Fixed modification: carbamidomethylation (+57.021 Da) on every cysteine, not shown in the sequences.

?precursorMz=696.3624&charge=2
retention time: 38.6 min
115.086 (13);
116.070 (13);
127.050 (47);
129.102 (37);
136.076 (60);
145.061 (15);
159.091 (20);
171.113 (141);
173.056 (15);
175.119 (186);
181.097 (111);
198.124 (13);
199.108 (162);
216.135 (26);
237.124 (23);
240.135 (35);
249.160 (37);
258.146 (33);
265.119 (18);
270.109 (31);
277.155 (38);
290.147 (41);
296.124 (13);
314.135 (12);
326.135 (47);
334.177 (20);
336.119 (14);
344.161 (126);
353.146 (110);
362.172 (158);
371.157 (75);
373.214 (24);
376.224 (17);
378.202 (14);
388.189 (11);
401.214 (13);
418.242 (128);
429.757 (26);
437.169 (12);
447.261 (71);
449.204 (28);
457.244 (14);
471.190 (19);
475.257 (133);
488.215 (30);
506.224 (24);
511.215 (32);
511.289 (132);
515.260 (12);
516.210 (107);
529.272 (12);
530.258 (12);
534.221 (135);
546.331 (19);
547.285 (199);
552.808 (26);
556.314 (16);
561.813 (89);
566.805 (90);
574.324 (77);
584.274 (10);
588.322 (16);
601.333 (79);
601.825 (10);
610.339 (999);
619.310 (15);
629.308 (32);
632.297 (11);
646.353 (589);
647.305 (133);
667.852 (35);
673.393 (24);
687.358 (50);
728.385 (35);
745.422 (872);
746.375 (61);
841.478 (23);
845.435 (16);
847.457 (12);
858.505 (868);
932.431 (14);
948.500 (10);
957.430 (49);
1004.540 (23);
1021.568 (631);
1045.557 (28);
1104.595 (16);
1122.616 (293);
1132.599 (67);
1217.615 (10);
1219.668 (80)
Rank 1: GDPTYLVVEKDR
Confidence: 0.99
Calculated monoisotopic mass: 1390.7092 Da
Error: +0.7 ppm
Intensity explained: 89%
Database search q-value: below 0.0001
Measured neutral mass: 1390.710 Da
Marked peaks: 610.339 = y10++, 745.422 = y6+, 858.505 = y7+, 1021.568 = y8+, 646.353 = y5+, 1122.616 = y9+, 547.285 = y4+, 175.119 = y1+, 199.108 = PT internal, 362.172 = PTY internal, 171.113 = PT-CO internal, 534.221 = b5+, 475.257 = PTYL internal, 647.305 = b6+, 511.289 = y8++, 418.242 = y3+, 344.161 = PTY-H2O internal, 181.097 = PT-H2O internal, 353.146 = b4-H2O+, 516.210 = b5-H2O+, 561.813 = y9++, 1219.668 = y10+, 601.333 = y10-H2O++, 574.324 = PTYLV internal, 371.157 = b4+, 746.375 = b7+, 136.076 = immonium Y, 687.358 = p-H2O++, 290.147 = y2+, 277.155 = YL internal, 249.160 = YL-CO internal, 240.135 = EK-H2O internal, 667.852 = y11++, 258.146 = EK internal, 270.109 = b3+, 429.757 = y7++, 552.808 = y9-H2O++, 506.224 = a5+, 373.214 = y6++, 673.393 = PTYLVV internal, 1004.540 = y8-NH3+, 841.478 = y7-NH3+, 237.124 = TY-CO internal, 265.119 = TY internal, 376.224 = YLV internal, 845.435 = b8+, 619.310 = a6+, 173.056 = b2+, 145.061 = a2+, 378.202 = TYL internal, 401.214 = y3-NH3+, 296.124 = DPT-H2O internal, 530.258 = y4-NH3+, 529.272 = y4-H2O+, 314.135 = DPT internal, 601.825 = y10-NH3++, 1217.615 = b11+

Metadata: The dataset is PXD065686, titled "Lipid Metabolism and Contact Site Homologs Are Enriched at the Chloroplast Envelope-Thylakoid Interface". This one is from Lathyrus oleraceus. Sample conditions: material: chloroplast membrane fraction; extract: sucrose gradient membrane fraction, in-gel tryptic digest. The digest was prepared with trypsin. Acquisition instrument: Orbitrap Eclipse.